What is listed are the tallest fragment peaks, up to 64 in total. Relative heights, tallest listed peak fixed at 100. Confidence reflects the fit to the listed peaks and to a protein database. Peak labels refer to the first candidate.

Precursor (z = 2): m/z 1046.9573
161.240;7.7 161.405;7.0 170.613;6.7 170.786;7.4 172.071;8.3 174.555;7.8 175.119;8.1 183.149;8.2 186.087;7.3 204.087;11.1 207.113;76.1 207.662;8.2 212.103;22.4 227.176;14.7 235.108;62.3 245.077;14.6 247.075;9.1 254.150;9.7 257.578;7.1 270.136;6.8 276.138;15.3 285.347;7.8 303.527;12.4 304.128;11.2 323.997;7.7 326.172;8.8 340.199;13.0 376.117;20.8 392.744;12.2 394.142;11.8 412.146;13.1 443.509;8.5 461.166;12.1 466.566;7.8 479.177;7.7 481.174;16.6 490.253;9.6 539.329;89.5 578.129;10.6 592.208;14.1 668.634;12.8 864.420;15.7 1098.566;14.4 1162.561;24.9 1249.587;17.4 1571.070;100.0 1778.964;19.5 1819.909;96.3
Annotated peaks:
  490.253 y4
  1162.561 y10
  1249.587 y11 +S
  235.108 b2 +SF
  481.174 b4 +MD
  1098.566 y10-64
  592.208 b5-18
  207.113 a2
  326.172 internal PLD
  376.117 internal MDE
  394.142 internal FMD
  479.177 internal DEYA
Assignment: SFMDEYASPLDSLM[Oxidation]KDVE - 90%
Modifications: oxidation on M14
Chemical formula: C90H137N19O34S2
Calculated monoisotopic mass: 2091.9017 Da
Precursor error: -0.8 ppm
Share of listed intensity explained: 31%
Bonds covered: 5 of 17
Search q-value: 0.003
Organism: Schistosoma mansoni
Precursor neutral mass: 2091.900 Da
Residues whose order the peaks leave open: S1-F2, M3-D4, E5-A7, P9-M14, K15-E18

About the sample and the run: Source species: Schistosoma mansoni. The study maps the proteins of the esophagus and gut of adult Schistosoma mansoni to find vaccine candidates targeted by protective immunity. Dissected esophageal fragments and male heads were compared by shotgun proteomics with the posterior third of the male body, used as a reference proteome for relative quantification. Sample details: material: esophageal fragment; time: adult, 45 days after mouse infection. The proteins underwent trypsin digestion.